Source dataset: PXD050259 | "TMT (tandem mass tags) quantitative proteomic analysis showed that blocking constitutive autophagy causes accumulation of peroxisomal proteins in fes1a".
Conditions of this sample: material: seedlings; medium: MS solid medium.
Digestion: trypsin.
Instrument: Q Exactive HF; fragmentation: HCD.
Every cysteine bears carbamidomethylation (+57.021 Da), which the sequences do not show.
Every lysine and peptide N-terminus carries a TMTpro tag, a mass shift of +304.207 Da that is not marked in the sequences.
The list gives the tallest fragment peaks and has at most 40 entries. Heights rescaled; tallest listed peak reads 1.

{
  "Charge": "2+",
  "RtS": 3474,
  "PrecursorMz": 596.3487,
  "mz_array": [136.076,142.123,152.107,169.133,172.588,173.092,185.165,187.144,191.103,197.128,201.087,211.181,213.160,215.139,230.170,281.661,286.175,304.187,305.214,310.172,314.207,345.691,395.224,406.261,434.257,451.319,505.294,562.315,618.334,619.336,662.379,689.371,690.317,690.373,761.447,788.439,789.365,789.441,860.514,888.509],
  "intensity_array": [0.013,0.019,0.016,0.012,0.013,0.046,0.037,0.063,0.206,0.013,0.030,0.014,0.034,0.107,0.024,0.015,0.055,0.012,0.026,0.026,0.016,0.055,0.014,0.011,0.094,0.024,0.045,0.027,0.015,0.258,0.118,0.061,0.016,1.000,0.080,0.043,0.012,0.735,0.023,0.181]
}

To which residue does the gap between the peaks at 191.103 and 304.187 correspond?
The gap is 113.084, which matches leucine or isoleucine (L/I), residue mass 113.084.

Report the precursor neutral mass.
Computed: 1190.683 Da. Method: (m/z − 1.00728) × 2.

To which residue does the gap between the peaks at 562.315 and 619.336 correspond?
The residue matching the gap of 57.021 is glycine (G), residue mass 57.021.

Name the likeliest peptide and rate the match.
EAGGAVVLTA, 0.99

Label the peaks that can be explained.
191.103 (y2) | 304.187 (y3) | 434.257 (b1) | 505.294 (b2) | 562.315 (b3) | 619.336 (b4) | 690.373 (b5) | 789.441 (b6) | 888.509 (b7) | 173.092 (y2-H2O) | 286.175 (y3-H2O) | 406.261 (a1) | 662.379 (a5) | 761.447 (a6) | 860.514 (a7) | 185.165 (internal VL-CO) | 187.144 (internal LT-CO) | 197.128 (internal LT-H2O) | 213.160 (internal VL) | 215.139 (internal LT) | 314.207 (internal VLT) | 305.214 (intact tag)

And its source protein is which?
Large ribosomal subunit protein uL15y (RPL27AB, Q9LR33), residues 137 to 146 (shared; other genes: 1).

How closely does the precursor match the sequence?
Referenced to the computed m/z of 596.3488, the error is -0.2 ppm.

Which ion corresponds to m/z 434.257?
The peak at m/z 434.257 is the ion b1, which here means the first residue (E), charge 1+.